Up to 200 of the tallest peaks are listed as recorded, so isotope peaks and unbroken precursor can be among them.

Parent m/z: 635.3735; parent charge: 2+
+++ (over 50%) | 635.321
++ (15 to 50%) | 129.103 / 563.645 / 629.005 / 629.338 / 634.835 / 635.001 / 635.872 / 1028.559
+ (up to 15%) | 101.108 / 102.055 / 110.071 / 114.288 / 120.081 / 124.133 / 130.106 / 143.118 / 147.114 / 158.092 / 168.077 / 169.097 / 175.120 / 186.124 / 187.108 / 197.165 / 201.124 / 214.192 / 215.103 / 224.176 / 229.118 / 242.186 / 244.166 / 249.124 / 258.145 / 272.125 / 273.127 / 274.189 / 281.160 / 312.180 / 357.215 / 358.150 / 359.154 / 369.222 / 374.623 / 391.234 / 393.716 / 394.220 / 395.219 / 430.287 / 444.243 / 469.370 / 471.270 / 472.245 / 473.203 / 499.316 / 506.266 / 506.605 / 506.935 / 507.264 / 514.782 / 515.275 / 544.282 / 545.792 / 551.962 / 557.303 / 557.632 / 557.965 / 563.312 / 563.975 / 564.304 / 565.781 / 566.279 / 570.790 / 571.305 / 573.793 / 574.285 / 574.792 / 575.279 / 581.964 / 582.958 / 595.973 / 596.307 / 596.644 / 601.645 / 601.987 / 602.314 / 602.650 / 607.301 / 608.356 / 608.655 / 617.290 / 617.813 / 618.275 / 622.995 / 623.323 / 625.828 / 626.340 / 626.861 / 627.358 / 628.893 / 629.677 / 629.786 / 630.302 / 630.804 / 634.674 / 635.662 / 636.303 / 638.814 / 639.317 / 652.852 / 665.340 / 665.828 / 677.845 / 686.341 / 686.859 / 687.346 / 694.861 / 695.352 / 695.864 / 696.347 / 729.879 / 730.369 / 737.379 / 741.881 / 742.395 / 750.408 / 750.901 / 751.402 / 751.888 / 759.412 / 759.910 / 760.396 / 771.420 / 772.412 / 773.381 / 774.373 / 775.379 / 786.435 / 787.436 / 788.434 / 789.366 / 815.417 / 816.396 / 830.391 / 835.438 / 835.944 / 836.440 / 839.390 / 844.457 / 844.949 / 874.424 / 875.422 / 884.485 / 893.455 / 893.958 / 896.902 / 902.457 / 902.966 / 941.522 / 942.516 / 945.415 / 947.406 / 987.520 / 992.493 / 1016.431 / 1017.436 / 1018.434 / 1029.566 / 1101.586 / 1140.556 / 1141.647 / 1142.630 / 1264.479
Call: KLSGLYGTFKR
Assignment confidence: almost certain, 99%
Competing matches: -
Molecular formula: C59H96N16O15
Calculated monoisotopic mass: 1268.7241 Da
Precursor error: +6.6 ppm
Bonds covered: 6 of 10
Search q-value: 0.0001
From protein: Mitochondrial-processing peptidase subunit beta (DEACI_0968, A0A8S0W9E5)
Protein's organism: Acididesulfobacillus acetoxydans
Measured neutral mass: 1268.732 Da
Marked peaks:
101.108,a1
120.081,imm(F)
158.092,y1-NH3
175.120,y1
214.192,a2
224.176,b2-H2O
242.186,b2
258.145,int(LSG)
369.222,b4-NH3
471.270,y8^2
506.266,y9-NH3^2
514.782,y9^2
608.356,y5
626.861,precursor-NH3^2
627.358,precursor-NH3^2 iso1
771.420,y6
941.522,y8
1028.559,y9
1029.566,y9 iso1
1141.647,y10

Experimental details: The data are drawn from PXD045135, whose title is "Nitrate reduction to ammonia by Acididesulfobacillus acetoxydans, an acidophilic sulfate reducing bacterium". The sample derives from Acididesulfobacillus acetoxydans. Experimental condition: strain: DSM 29876; material: cells; medium: anoxic basal medium with glycerol and yeast extract; time: mid-exponential phase; treatment: nitrate as electron acceptor (20 mM nitrate). Digestion of the proteins employed trypsin. How were the spectra acquired? On Orbitrap Exploris 480, using HCD.